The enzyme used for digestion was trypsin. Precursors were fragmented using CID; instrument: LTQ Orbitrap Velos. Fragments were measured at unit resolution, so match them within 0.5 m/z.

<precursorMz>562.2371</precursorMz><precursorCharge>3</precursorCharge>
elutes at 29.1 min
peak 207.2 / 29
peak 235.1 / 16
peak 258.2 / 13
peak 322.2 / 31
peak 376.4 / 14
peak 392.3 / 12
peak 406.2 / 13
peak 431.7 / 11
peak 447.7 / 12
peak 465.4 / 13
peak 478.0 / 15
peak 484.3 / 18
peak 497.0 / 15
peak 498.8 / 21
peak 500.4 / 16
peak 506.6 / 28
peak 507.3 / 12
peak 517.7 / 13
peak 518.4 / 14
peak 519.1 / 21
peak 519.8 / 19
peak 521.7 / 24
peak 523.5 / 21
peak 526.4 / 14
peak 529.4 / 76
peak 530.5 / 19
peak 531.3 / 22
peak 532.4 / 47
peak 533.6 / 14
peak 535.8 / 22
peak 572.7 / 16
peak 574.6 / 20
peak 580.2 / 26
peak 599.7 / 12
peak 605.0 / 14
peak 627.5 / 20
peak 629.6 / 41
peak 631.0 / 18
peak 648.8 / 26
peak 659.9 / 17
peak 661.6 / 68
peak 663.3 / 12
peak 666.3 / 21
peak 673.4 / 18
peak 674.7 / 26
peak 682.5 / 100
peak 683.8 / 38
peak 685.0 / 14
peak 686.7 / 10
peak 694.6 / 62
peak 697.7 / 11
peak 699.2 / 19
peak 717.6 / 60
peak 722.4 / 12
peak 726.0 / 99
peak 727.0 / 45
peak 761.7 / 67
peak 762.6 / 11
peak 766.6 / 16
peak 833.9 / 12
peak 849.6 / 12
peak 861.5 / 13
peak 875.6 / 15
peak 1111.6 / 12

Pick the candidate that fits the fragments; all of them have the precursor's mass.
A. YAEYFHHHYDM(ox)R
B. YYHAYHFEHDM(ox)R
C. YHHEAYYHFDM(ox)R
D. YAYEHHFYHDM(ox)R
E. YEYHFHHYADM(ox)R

Selected: A, YAEYFHHHYDM(ox)R.

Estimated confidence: confident
Ions assigned: a(2)+ 207.2, b(2)+ 235.1, y(2)+ 322.2, b(6)++ 406.2, y(7)++ 506.6, y(8)++ 580.2, y(9)++ 661.6, b(10)-H2O++ 673.4, b(10)++ 682.5, y(10)++ 726.0, y(11)++ 761.7